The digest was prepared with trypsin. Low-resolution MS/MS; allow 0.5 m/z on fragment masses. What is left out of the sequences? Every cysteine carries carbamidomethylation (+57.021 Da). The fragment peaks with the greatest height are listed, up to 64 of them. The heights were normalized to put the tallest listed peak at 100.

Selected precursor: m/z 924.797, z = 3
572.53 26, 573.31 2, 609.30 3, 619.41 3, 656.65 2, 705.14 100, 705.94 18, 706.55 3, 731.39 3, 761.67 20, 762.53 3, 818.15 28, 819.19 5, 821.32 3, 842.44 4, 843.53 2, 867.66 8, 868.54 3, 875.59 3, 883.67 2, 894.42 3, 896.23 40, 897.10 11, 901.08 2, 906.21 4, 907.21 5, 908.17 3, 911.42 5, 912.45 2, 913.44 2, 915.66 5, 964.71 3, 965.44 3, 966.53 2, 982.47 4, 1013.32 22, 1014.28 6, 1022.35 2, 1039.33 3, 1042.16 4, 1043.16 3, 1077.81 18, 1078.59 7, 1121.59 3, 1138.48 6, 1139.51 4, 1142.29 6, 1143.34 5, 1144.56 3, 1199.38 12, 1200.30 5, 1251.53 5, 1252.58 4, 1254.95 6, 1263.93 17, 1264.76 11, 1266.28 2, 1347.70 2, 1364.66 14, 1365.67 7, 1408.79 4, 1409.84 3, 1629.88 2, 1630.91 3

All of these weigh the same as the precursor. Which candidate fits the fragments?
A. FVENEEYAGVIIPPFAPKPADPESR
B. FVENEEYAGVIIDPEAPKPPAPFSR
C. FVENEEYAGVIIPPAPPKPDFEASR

C fits best.

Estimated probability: 99%
What each peak is:
y13(2+) 705.14
y17(2+) 896.23
y15(2+) 818.15
y10(2+) 572.53
y19(2+) 1013.32
y14(2+) 761.67
y20(2+) 1077.81
y23(2+) 1263.93
b12 1364.66
y22(2+) 1199.38
y16(2+) 867.66
b12 M+1 1365.67
y21(2+) 1142.29
b10 1138.48
b7 911.42
b11 1251.53
b8 982.47
y13 1408.79
b11 M+1 1252.58
b10 M+1 1139.51
y7 821.32
b8-NH3 965.44
b9 1039.33
y5 609.30
y13 M+1 1409.84
b7-NH3 894.42
b5 619.41
b15 1629.88
b9-NH3 1022.35